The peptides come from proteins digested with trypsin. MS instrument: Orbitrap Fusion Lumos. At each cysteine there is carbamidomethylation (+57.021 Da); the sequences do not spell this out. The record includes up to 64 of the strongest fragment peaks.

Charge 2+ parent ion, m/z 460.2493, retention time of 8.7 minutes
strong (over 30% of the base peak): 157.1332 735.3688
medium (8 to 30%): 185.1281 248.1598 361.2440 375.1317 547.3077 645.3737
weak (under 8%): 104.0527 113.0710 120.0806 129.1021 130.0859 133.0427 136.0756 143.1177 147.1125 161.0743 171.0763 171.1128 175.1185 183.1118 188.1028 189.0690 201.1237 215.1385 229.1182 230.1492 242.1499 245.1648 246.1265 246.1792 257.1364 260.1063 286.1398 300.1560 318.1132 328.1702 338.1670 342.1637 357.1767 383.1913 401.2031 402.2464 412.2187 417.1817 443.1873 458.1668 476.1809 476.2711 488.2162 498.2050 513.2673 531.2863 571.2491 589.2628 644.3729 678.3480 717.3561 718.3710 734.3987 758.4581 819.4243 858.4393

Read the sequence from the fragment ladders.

Precursor at m/z 460.2493 and 2+, hence neutral mass 918.484 Da.

y series, read from the C-terminus, starting from water plus a proton (19.018):
y1 147.1125: +128.0947 = K
y2 248.1598: +101.0473 = T
y3 361.2440: +113.0842 = L/I
y4 476.2711: +115.0271 = D
y5 547.3077: +71.0366 = A
y6 678.3480: +131.0403 = M
y7 735.3688: +57.0208 = G
Subtracting the last y ion from MH+: 184.12 = a mass that would fit A + L/I

b fragments, read from the N-terminus, starting with one proton (1.007):
b2 185.1281: +184.1208 = a mass that would fit A + L/I
b3 242.1499: +57.0218 = G

What the steps support is [184.1208]GMADLTK; they leave the rest open. Any L could be I.

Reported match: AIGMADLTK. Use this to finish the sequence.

184.1208: AI, 184.121 by calculation
Whole peptide: calculated 918.484 Da, measured 918.484.

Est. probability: 99%
Peak annotations: [(157.1332, "a2"), (735.3688, "y7"), (248.1598, "y2"), (185.1281, "b2"), (547.3077, "y5"), (361.2440, "y3"), (375.1317, "internal GMAD"), (476.2711, "y4"), (678.3480, "y6"), (242.1499, "b3"), (129.1021, "y1-H2O"), (147.1125, "y1"), (189.0690, "internal GM"), (717.3561, "y7-H2O"), (161.0743, "internal GM-CO"), (230.1492, "y2-H2O"), (318.1132, "internal MAD"), (104.0527, "immonium M"), (130.0859, "y1-NH3"), (260.1063, "internal GMA"), (143.1177, "internal IG-CO"), (215.1385, "internal LT"), (300.1560, "internal ADL"), (401.2031, "internal ADLT"), (171.1128, "internal IG"), (201.1237, "internal DL-CO"), (229.1182, "internal DL")]